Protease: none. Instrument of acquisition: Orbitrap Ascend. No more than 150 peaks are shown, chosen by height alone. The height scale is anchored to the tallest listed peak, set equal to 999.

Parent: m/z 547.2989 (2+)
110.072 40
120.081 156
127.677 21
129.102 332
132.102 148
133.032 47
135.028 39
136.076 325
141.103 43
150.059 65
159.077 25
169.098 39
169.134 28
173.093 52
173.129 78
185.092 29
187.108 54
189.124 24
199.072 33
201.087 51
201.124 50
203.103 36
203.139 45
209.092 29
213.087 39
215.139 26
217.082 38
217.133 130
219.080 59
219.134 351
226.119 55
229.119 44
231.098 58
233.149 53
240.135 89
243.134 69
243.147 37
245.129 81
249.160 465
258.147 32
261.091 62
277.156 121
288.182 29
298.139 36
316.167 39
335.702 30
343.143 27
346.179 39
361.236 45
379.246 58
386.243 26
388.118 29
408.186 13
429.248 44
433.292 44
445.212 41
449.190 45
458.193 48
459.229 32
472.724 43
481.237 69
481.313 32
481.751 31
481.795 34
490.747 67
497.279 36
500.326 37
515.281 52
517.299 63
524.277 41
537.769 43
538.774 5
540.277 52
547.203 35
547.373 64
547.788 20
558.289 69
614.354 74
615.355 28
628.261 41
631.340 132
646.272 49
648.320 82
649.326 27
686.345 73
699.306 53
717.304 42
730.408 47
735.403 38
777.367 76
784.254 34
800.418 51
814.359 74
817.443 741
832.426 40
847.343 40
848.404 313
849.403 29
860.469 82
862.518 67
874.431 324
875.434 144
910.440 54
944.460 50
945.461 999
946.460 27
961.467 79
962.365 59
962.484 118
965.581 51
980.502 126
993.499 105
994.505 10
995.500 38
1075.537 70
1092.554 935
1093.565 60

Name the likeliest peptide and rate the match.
{"IYSVNKEQL": "99%"}

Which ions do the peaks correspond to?
132.102 y1, 136.076 immonium Y, 243.134 y2-NH3, 249.160 a2, 277.156 b2, 346.179 b3-H2O, 429.248 int(SVNK), 481.751 b8^2+, 517.299 y4, 631.340 y5, 730.408 y6, 800.418 y7-NH3, 817.443 y7, 945.461 b8-NH3, 946.460 b8-NH3 iso1, 962.484 b8, 980.502 y8
Another precursor seems to contribute: KEKIDMESL (2+, m/z 546.78): 219.134 y2, 258.147 b2, 386.243 b3, 614.354 b5, 874.431 b7, 961.467 b8